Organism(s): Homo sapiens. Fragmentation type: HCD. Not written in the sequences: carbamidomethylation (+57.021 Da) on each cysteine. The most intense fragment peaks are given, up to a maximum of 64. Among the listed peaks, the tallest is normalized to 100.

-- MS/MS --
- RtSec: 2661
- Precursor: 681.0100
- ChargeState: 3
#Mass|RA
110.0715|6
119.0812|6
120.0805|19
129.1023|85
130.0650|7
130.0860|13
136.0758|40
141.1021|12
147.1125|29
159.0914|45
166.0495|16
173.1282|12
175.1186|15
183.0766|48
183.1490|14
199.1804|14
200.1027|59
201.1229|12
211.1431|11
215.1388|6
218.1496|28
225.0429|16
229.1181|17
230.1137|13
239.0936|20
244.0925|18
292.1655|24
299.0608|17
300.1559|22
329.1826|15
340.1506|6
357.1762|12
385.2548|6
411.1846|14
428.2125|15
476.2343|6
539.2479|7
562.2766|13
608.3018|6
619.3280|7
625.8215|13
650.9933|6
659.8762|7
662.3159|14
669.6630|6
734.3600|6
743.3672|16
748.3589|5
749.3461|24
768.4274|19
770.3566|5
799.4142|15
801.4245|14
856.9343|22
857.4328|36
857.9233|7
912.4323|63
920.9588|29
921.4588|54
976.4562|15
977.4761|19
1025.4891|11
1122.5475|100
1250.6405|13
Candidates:
#1 (carb)-QRDLAYKPLYSWEEAK via the M+1 peak (0.75)
#2 (carb)-Q(deam)RDLAYKPLYSWEEAK (0.10)
Neutral mass: 2040.008 Da (M+1 peak)
Labelled peaks for the leading candidate: 129.1023 = y1-H2O, 130.0860 = y1-NH3, 136.0758 = imm(Y), 147.1125 = y1, 159.0914 = imm(W), 201.1229 = y2-NH3, 218.1496 = y2, 300.1559 = int DLA, 329.1826 = y3-H2O, 476.2343 = y4, 625.8215 = y10++, 662.3159 = y5, 734.3600 = y12-NH3++, 749.3461 = y6, 799.4142 = y13++, 856.9343 = y14++, 857.4328 = y14++ isotope, 1025.4891 = y8, 1122.5475 = y9, 1250.6405 = y10